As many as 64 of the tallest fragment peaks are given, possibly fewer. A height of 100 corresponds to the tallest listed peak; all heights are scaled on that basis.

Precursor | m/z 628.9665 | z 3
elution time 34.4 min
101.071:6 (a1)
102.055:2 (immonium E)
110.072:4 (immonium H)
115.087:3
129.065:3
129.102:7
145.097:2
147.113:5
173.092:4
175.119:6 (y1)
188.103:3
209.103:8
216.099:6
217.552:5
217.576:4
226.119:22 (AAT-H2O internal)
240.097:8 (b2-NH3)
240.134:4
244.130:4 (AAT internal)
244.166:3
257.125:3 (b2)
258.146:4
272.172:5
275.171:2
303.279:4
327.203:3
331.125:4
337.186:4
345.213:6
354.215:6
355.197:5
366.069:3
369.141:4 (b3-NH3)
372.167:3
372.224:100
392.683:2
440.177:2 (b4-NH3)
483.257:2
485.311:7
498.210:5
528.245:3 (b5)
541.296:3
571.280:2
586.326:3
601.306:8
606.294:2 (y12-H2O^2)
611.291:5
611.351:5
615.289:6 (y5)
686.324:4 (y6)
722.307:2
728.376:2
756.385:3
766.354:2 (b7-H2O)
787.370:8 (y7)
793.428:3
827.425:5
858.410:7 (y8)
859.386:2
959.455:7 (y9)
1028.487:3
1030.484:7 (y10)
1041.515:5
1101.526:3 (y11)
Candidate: QQEAAQQAATATASEHSR, probability 99%
Mods: none
Chemical formula: C74H121N27O31
Theoretical neutral mass: 1883.8722 Da
Error: +2.9 ppm
Backbone bonds with an ion: 10 of 17
From protein: Sodium channel protein type 1 subunit alpha (SCN1A, P35498)
Protein positions: 454-471
Precursor neutral mass: 1883.878 Da
Order not shown by the fragments: E3-A5, S14-S17

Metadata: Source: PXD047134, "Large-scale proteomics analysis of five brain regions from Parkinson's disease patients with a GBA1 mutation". The sample is from Homo sapiens. Sample details: material: brain tissue; clinical group: idiopathic Parkinson's disease. The protein sample was treated with trypsin for digestion. How were the spectra acquired? On Q Exactive HF, using HCD.